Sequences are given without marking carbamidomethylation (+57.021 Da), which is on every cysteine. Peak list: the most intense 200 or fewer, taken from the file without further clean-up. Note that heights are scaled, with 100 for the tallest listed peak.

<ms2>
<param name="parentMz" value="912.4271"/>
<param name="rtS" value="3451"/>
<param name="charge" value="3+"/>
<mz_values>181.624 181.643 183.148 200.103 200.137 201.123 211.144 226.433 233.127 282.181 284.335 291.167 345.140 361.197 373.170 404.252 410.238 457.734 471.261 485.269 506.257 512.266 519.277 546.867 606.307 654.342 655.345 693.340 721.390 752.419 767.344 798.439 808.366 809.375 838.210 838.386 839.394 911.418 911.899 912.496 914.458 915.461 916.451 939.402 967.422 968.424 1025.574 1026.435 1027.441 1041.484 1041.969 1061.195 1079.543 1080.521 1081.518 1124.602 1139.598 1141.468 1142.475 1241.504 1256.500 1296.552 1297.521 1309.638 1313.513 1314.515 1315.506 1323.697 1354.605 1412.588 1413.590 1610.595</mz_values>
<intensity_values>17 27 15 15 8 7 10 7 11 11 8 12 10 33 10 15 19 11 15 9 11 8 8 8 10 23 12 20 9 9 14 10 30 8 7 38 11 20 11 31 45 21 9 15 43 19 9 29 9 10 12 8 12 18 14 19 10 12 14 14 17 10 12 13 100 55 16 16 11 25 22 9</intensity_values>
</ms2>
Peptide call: VTGDAPLPYPIAQVGDDSMDSSDLGSK
Confidence in the match: 0.99
Modified residues: none | Monoisotopic mass: 2734.2644 Da | Precursor mass error: -1.8 ppm | Matched intensity: 54% | Bond coverage: 17 of 26 | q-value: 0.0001 | Source protein: Protein SYG1 (SYG1, P40528) | Position in protein: 797-823 | Species: Saccharomyces cerevisiae | Precursor neutral mass: 2734.259 Da | Stretches of unproven order: V1-T2, G3-D4, A5-L7, P8-Y9, P10-I11, A12-Q13, G25-K27
Ion assignments: y13 1313.51, y13 isotope 1314.52, b9 914.46, y8 808.37, y10 1026.44, y14 1412.59, b7 654.34, y14 isotope 1413.59, b9 isotope 915.46, y7 693.34, PIAQ internal 410.24, b11 1124.60, y12 1256.50, b13 1323.70, AQ internal 200.10, PLPY internal 471.26, y4 404.25, y9 939.40, PL-CO internal 183.15, y11 isotope 1142.48, y3 291.17, y11 1141.47, b7 isotope 655.35, APL internal 282.18, PL internal 211.14, y6 606.31, y20++ 1041.48, b4 373.17, TGDA internal 345.14, y10 isotope 1027.44, y5 519.28, y8 isotope 809.38, b2 201.12
Looks chimeric with: LLLEHDPNFTEEDTLEAQYDWR (3+, m/z 912.09): y2 361.20, b6 721.39, y5 767.34, y6 838.39, y7 967.42, b9 1079.54, b11 1309.64

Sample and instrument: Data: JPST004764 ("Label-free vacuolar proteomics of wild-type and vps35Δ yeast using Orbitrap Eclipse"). Taxon: Saccharomyces cerevisiae. Recorded for this sample: strain: BY4741; material: isolated vacuoles; genotype: vps35 deletion; time: stationary phase. The proteins were cleaved with trypsin. How were the spectra acquired? On Orbitrap Eclipse, using HCD.